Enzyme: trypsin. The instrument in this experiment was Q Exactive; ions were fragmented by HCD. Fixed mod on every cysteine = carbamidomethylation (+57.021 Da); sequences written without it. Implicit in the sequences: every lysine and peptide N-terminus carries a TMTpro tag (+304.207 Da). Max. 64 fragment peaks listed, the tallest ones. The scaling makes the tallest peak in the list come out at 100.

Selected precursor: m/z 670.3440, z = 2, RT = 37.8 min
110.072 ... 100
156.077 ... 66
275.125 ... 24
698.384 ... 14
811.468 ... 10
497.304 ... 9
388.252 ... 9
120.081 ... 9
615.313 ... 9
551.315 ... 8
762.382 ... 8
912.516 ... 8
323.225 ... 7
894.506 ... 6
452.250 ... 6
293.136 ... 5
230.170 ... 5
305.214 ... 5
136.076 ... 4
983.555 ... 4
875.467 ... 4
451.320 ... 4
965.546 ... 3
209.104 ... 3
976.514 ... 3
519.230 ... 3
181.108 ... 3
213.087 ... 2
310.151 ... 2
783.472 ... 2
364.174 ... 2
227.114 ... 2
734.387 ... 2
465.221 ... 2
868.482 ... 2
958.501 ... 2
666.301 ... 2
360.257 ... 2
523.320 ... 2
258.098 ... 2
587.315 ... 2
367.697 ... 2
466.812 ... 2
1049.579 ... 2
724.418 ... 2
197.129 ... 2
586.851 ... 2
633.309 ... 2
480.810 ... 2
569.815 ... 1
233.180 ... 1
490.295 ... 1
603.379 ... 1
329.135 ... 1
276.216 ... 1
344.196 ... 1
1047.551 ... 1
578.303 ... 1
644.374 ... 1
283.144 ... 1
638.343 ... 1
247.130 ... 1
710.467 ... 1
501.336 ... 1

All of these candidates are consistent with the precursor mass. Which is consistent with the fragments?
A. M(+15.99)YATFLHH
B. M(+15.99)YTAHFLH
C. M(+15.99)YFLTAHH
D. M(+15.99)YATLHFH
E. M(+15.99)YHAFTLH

C - M(+15.99)YFLTAHH. The b and y ions that match come to 5 for A, 3 for B, 11 for C, 3 for D and 3 for E.

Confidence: 0.99
Ions assigned: imm H 110.072; imm F 120.081; imm Y 136.076; y1 156.077; internal AH-CO 181.108; internal AH 209.104; y2-H2O 275.125; y2 293.136; cleaved tag 305.214; internal TAH 310.151; y3 364.174; b1 452.250; y4 465.221; b2-CH4SO 551.315; y5 578.303; a2 587.315; b2 615.313; precursor-CH4SO^2 638.343; b3-CH4SO 698.384; a3 734.387; b3 762.382; b4-CH4SO 811.468; b4 875.467; b5-CH4SO 912.516; b5-H2O 958.501; b5 976.514; b6-CH4SO 983.555; b6 1047.551